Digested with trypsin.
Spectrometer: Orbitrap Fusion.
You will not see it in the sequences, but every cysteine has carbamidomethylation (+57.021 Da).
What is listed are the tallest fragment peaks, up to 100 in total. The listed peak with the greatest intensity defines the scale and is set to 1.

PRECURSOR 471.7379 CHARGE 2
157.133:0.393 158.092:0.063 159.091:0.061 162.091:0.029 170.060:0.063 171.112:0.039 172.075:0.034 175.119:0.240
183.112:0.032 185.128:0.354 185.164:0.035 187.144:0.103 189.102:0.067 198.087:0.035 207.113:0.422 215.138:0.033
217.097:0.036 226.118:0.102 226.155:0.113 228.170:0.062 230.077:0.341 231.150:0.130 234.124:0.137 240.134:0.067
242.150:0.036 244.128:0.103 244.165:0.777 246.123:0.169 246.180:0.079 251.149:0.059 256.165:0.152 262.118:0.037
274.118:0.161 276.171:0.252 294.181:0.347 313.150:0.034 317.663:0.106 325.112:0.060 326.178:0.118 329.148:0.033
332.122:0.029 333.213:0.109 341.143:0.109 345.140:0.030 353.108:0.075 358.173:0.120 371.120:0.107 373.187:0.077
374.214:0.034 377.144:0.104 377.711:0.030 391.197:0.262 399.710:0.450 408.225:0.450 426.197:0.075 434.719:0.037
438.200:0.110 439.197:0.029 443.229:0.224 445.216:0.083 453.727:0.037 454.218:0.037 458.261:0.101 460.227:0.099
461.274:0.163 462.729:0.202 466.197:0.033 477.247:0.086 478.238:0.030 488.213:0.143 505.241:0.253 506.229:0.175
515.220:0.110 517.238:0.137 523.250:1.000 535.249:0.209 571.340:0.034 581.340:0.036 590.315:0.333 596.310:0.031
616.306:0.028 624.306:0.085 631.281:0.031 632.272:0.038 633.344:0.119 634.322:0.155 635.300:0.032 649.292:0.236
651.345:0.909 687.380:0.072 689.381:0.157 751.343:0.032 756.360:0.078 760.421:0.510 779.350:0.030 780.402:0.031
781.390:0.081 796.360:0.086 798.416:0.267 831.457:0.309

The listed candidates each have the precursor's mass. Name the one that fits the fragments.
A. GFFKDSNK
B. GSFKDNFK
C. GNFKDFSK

Answer: B, GSFKDNFK.

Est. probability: 0.99
Annotated peaks:
523.250  y4
651.345  y5
408.225  y3
399.710  y6^2
294.181  y2
230.077  int DN
798.416  y6
391.197  y3-17
505.241  y4-18
276.171  y2-18
649.292  b6
443.229  y7^2
535.249  b5
462.729  p-18^2
506.229  y4-17
274.118  b3-18
634.322  y5-17
517.238  b5-18
234.124  int NF-28
358.173  int KDN
326.178  y5^2
317.663  y5-17^2
377.144  int DNF
244.128  int KD
796.360  b7
781.390  y6-17
632.272  b6-17
262.118  int NF
434.719  y7-17^2
780.402  y6-18
631.281  b6-18